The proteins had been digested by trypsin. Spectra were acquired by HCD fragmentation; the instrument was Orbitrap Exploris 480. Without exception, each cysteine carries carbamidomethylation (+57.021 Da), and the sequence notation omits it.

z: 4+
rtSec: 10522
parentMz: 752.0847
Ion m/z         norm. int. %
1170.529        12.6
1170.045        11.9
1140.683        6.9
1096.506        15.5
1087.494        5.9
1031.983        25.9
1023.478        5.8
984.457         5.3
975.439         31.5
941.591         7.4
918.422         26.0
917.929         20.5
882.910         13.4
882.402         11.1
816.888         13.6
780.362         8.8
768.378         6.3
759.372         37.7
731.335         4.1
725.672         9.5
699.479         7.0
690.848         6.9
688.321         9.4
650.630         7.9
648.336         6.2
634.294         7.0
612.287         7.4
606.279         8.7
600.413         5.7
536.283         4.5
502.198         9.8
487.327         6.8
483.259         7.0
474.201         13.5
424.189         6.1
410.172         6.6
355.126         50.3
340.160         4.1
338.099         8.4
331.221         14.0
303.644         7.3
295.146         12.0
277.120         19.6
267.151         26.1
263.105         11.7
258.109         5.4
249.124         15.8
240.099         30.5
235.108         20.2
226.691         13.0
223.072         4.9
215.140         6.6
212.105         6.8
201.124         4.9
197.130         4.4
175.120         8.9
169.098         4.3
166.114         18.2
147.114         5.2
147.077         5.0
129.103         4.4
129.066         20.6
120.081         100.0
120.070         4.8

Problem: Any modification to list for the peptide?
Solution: No, none.

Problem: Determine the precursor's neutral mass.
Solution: First m/z − 1.00728, then × 4: 3004.310 Da.

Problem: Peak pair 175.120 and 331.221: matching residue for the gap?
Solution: The peaks are 156.101 apart, matching arginine (R) with residue mass 156.101.

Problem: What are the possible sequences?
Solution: EQDFFFELDAMDHLQSFIADCDRR
Estimated confidence: confident

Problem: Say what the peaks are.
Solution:
120.08: Imm-F
166.11: y2++
175.12: y1
235.11: SF internal
240.10: b2-H2O
249.12: FE-CO internal
258.11: b2
263.11: DF internal
267.15: FF-CO internal
277.12: FE internal
295.15: FF internal
303.64: y4++
331.22: y2
355.13: b3-H2O
410.17: DFF internal
424.19: FFE internal
502.20: b4-H2O
606.28: y4
612.29: y15+++
634.29: y10++
650.63: y16+++
688.32: y17+++
690.85: y11++
731.34: y18+++
759.37: y12++
780.36: y19+++
816.89: y13++
882.40: y14++
882.91: y14++ 13C
917.93: y15++
918.42: y15++ 13C
975.44: y16++
1023.48: y17-NH3++
1031.98: y17++
1087.49: y18-H2O++
1096.51: y18++
1170.05: y19++

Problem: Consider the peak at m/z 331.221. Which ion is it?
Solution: m/z 331.221 = y2; the last 2 residues (RR), charge 1+.

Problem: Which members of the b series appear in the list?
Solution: b2.

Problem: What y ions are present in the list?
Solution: y1, y2, y4, y10, y11, y12, y13, y14, y15, y16, y17, y18 and y19.